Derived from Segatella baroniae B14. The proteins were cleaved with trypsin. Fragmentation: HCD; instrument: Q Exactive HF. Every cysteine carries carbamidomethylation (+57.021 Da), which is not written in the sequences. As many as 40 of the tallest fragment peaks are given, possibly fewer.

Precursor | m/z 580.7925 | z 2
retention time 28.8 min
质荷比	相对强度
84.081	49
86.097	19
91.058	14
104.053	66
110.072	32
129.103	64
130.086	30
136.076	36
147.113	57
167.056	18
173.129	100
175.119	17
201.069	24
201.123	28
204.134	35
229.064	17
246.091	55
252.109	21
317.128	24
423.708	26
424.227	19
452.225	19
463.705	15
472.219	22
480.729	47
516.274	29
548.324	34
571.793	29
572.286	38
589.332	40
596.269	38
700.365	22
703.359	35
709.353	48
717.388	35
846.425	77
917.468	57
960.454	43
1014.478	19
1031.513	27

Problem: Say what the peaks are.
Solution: {"147.11": "y1 +K", "204.13": "y2 +G", "596.27": "y5 +DNY", "709.35": "y6 +I", "423.71": "y7^2 +H", "960.45": "y8 +N", "480.73": "y8^2", "201.12": "b2 +TV", "452.23": "b4 +NH", "129.10": "y1-18", "130.09": "y1-17", "472.22": "y8-17^2", "173.13": "a2", "252.11": "internal NH", "84.08": "imm K-17", "86.10": "imm L/I", "110.07": "imm H", "136.08": "imm Y"}

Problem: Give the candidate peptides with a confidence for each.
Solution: {"TVNHIDNYGK": "fairly confident, 90%"}
Likely co-fragmented peptide: MNAEQTNNIK [z=2] - b2 246.09, b3 317.13, y5 589.33, y6 717.39, y8 917.47, y9 1031.51